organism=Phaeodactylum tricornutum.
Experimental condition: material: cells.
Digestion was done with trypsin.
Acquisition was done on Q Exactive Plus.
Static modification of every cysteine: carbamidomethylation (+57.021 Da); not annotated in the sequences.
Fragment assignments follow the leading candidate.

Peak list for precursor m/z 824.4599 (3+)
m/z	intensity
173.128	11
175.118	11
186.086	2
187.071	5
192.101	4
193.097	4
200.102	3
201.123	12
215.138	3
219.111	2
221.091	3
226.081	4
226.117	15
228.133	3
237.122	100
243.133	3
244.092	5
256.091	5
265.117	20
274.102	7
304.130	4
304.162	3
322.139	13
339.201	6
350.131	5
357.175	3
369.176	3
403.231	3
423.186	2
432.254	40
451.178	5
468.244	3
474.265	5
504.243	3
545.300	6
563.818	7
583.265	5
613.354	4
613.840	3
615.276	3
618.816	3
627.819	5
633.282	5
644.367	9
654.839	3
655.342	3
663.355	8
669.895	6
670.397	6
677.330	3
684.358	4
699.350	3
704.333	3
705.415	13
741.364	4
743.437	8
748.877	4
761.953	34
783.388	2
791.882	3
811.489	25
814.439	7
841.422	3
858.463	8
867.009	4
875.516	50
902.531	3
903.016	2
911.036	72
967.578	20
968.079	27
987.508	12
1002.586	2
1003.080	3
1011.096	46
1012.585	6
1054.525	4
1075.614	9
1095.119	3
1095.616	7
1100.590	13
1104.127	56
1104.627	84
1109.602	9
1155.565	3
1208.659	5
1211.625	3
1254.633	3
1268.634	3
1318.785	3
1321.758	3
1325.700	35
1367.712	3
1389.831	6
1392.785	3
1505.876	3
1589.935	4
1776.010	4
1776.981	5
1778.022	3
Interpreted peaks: 237.12 a2; 1104.63 y22^2+i; 911.04 y18^2; 1104.13 y22^2; 875.52 y17^2; 1011.10 y20^2; 432.25 y4; 761.95 y15^2; 968.08 y19^2+i; 811.49 y16^2; 265.12 b2; 967.58 y19^2; 705.42 y14^2; 322.14 b3; 201.12 int. SL; 175.12 y1; 173.13 int. SL-CO; 1075.61 y21^2; 1109.60 y11-NH3; 1095.62 y22-NH3^2; 274.10 int. GES; 814.44 y8; 563.82 y11^2; 670.40 y13^2+i; 669.90 y13^2; 187.07 int. GE; 350.13 int. YGE; 256.09 int. GES-H2O; 451.18 b4; 633.28 b6-H2O; 613.35 y12^2; 867.01 y17-NH3^2; 193.10 int. YG-CO; 304.13 b3-H2O; 221.09 int. YG; 902.53 y18-NH3^2; 1003.08 y20-NH3^2+i; 1321.76 y13-NH3; 200.10 int. AQ; 1095.12 y22-H2O^2; 228.13 int. QV; 1392.79 y14-NH3; 1505.88 y15-NH3; 423.19 a4; 1002.59 y20-NH3^2
Possible peptides:
1. TYGESLAQVLALVGVRPVADSLGR, probability 99%
PTMs: none | Error: +1.4 ppm | Intensity explained: 74% | Bond coverage: 15 of 23 | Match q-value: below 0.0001 | Protein match: magnesium chelatase (CHLH, B5Y3F4) | Residues: 1005-1028 | Species: Phaeodactylum tricornutum | Order not fixed by the main ion series: T1-Y2, G14-R16, P17-D20, S21-G23